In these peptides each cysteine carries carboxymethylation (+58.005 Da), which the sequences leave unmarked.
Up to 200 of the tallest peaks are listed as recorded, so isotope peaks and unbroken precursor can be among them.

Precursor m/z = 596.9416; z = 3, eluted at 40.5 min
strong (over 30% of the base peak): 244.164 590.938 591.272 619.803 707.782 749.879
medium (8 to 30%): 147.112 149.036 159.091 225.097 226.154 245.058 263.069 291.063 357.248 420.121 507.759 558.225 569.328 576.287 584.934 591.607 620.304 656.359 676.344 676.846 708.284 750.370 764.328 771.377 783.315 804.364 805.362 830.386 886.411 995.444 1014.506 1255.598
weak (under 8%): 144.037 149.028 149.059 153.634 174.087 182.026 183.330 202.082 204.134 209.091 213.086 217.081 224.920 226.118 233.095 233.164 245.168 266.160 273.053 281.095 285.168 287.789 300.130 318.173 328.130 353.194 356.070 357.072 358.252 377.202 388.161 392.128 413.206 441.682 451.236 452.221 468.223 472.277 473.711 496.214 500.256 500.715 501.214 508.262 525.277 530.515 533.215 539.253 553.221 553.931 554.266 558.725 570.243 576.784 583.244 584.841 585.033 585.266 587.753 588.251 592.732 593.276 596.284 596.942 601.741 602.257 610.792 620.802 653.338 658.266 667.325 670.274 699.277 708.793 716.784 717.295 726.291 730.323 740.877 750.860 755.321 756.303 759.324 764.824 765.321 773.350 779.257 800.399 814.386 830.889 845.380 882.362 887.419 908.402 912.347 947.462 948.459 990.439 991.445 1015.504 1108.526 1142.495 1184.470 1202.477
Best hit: ECFLSHKDDSPDLPK [99%]
Modified residues: only the fixed ones
Formula: C77H117N19O28S
Mass error: -0.4 ppm
Share of listed intensity explained: 66%
Bonds covered: 13 of 14
Protein's organism: Bos taurus
Residues the ladder does not order: none
Identified fragments: 147.11 y1+ | 244.16 y2+ | 357.25 y3+ | 472.28 y4+ | 569.33 y5+ | 285.17 y5++ | 656.36 y6+ | 886.41 y8+ | 1014.51 y9+ | 507.76 y9++ | 576.29 y10++ | 619.80 y11++ | 676.34 y12++ | 749.88 y13++ | 500.26 y13+++ | 830.39 y14++ | 291.06 b2+ | 388.16 b6++ | 716.78 b12++ | 226.15 y2-H2O+ | 610.79 y11-H2O++ | 740.88 y13-H2O++ | 273.05 b2-H2O+ | 420.12 b3-H2O+ | 500.72 b8-H2O++ | 558.23 b9-H2O++ | 1202.48 b10-H2O+ | 601.74 b10-H2O++ | 707.78 b12-H2O++ | 764.33 b13-H2O++ | 263.07 a2+ | 590.94 prec-H2O+++ | 596.94 prec+++ | 213.09 int(PD) | 225.10 int(SH) | 266.16 int(HK) | 353.19 int(SHK) | 496.21 int(HKDD) | 245.17 y2+ iso1 | 358.25 y3+ iso1 | 501.21 b8-H2O++ iso1 | 508.26 y9++ iso1 | 558.73 b9-H2O++ iso1 | 576.78 y10++ iso1 | 591.27 prec-H2O+++ iso1 | 591.61 prec-H2O+++ iso2 | 620.30 y11++ iso1 | 620.80 y11++ iso2 | 676.85 y12++ iso1 | 708.28 b12-H2O++ iso1 | 764.82 b13-H2O++ iso1 | 765.32 b13-H2O++ iso2 | 830.89 y14++ iso1 | 887.42 y8+ iso1 | 1015.50 y9+ iso1

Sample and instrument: The sample comes from Homo sapiens. The protein sample was treated with trypsin for digestion. Spectrometer: Orbitrap Fusion.